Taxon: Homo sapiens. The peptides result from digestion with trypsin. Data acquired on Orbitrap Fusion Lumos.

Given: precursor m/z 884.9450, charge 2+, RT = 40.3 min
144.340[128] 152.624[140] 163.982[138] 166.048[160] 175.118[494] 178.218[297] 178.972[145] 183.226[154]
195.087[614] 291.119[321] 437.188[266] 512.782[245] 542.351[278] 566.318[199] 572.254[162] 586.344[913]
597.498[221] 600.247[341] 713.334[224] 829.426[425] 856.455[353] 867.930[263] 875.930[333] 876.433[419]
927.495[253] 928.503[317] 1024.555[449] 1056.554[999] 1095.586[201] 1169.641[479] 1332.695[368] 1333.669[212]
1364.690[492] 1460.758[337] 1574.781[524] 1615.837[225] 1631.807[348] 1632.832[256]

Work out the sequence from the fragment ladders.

With a charge of 2+, the precursor at m/z 884.9450 amounts to 1767.875 Da as a neutral molecule.

From a start of water plus a proton (19.018), the y ions read from the C-terminal end:
y1 175.118: +156.100 = R
y? 586.344: +411.226 = residues not identified by this step
y? 829.426: +243.082 = a gap that could be D + Q, or E + N, or G + W
y? 928.503: +99.077 = V
y? 1056.554: +128.051 = Q
y? 1169.641: +113.087 = L/I
y? 1332.695: +163.054 = Y
y? 1460.758: +128.063 = Q
y? 1631.807: +171.049 = a gap that could be G + N
Going from the last y ion to the whole peptide (MH+): 137.08 = H

Reading the b ions from the N-terminus, with a proton (1.007) as the start:
b2 195.087: +194.080 = a gap that could be G + H
b4 437.188: +242.101 = a gap that could be N + Q
b5 600.247: +163.059 = Y
b6 713.334: +113.087 = L/I

Joining the ladders at b 195.087 and y 1631.807: 57.00 = G
Joining the ladders at b 195.087 and y 1460.758: 114.05 = N

These singly charged ions give only part of the sequence: HGNQYLQV{243.082}{411.226}R. Each L may be isoleucine.

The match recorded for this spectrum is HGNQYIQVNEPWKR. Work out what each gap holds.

243.082 Da is NE, whose residues add up to 243.086.
411.226 Da is PWK, whose residues add up to 411.227.
The peptide's calculated mass is 1767.881 Da.

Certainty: secure, 99%
Peak identities: 175.12 (y1), 195.09 (b2), 291.12 (b3-H2O), 437.19 (b4), 572.25 (a5), 586.34 (y4), 600.25 (b5), 713.33 (b6), 829.43 (y6), 875.93 (precursor-H2O^2+), 876.43 (precursor-NH3^2+), 928.50 (y7), 1056.55 (y8), 1169.64 (y9), 1332.70 (y10), 1460.76 (y11), 1574.78 (y12), 1631.81 (y13)